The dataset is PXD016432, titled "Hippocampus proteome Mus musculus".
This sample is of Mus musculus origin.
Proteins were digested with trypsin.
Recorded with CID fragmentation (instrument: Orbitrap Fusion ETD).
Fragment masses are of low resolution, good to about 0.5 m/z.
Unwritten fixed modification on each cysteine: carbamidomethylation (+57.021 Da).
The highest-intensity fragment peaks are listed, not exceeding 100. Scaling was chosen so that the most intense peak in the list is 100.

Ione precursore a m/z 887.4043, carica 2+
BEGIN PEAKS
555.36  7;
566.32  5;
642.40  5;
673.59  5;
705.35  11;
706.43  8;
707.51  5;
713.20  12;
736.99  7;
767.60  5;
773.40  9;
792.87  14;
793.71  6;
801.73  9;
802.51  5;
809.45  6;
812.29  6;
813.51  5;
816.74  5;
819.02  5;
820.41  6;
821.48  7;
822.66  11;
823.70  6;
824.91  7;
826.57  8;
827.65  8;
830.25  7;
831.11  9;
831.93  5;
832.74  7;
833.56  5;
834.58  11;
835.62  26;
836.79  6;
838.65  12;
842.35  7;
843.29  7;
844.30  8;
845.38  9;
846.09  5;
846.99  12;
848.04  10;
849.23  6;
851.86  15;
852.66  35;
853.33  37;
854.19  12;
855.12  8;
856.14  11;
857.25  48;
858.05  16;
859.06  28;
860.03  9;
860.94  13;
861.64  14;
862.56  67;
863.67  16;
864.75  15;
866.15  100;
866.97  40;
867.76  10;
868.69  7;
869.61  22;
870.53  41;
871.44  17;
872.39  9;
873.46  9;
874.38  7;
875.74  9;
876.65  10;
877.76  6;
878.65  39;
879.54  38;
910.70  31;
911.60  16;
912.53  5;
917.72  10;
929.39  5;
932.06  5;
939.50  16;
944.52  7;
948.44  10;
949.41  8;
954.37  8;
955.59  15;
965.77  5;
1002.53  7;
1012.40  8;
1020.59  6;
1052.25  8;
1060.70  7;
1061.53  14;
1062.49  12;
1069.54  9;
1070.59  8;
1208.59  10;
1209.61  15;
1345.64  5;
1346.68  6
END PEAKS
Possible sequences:
- (carb)-EQQHFLQDCQELR: 30%
- anything else: 70%
Neutral mass: 1772.794 Da
Annotated peaks:
y5: 705.35
y6: 820.41
y7: 948.44
y8: 1061.53
y9: 1208.59
y10: 1345.64
b4: 566.32
b5: 713.20
b6: 826.57
b7: 954.37
b8: 1069.54
b6-NH3: 809.45
precursor-H2O 2+: 878.65
b8 iso1: 1070.59